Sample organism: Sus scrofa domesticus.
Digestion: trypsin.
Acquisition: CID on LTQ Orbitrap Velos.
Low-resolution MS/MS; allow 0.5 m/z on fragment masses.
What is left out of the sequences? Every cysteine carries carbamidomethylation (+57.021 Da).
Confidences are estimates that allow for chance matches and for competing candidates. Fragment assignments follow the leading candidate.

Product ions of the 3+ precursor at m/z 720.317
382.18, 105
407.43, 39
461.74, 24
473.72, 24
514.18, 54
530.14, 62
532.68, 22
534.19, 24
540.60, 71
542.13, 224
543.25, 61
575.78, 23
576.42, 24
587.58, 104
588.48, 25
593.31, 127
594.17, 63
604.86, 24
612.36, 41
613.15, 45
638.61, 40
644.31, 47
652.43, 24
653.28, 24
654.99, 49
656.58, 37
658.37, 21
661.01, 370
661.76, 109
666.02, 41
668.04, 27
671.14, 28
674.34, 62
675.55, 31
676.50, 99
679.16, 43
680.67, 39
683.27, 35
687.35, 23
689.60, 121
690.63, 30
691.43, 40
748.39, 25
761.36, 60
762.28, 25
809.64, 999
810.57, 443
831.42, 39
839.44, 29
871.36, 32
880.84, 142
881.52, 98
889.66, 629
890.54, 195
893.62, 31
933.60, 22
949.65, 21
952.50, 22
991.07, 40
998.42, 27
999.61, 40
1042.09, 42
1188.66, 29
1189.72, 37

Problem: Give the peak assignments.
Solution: {"y6": 831.42, "y9++": 612.36, "y10++": 661.01, "y13++": 809.64, "y14++": 889.66, "y14+++": 593.31, "y15++": 998.42, "b2": 382.18, "b3": 542.13, "b6": 839.44, "a3": 514.18, "y14-H2O++ or y14-NH3++": 880.84, "b3 isotope": 543.25}

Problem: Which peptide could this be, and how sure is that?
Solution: YW[+31.9898]CPVTPNYDQDRAWR
Est. probability: 90%

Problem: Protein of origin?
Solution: Seminal plasma protein pB1 (P80964), residues 113 to 128 (other genes whose proteins hold it: 1).

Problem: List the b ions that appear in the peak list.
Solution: b2, b3 and b6.

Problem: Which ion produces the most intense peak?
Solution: At m/z 809.64 the ion is y13++, which denotes the last 13 residues (PVTPNYDQDRAWR), charge 2+.